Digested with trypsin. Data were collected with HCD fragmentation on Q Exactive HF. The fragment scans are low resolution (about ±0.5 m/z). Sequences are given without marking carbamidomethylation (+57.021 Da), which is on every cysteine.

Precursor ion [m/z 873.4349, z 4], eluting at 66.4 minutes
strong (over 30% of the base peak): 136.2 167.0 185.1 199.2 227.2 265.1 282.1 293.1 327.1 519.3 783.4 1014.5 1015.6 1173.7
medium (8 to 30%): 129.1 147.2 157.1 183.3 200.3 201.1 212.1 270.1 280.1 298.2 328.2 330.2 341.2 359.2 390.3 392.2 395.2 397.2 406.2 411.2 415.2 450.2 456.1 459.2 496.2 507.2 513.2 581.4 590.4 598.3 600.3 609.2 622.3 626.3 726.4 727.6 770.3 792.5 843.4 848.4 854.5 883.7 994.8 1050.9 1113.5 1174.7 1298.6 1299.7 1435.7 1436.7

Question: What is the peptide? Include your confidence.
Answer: IIYEVDDPSLPNDEGITALHNAVCAGHTEIVK
Confidence in the match: 99%
Other candidates: nothing close

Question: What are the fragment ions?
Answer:
mz,ion
147.2,y1+
359.2,y3+
726.4,y6+
783.4,y7+
392.2,y7++
854.5,y8+
1014.5,y9+
1113.5,y10+
1298.6,y12+
1435.7,y13+
1173.7,y22++
227.2,b2+
390.3,b3+
519.3,b4+
848.4,b7+
129.1,y1-H2O+
341.2,y3-H2O+
600.3,b5-H2O+
199.2,a2+
590.4,a5+
136.2,Y immonium
1015.6,y9+ iso1
1299.7,y12+ iso1
1436.7,y13+ iso1

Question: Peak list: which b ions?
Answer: b2, b3, b4 and b7.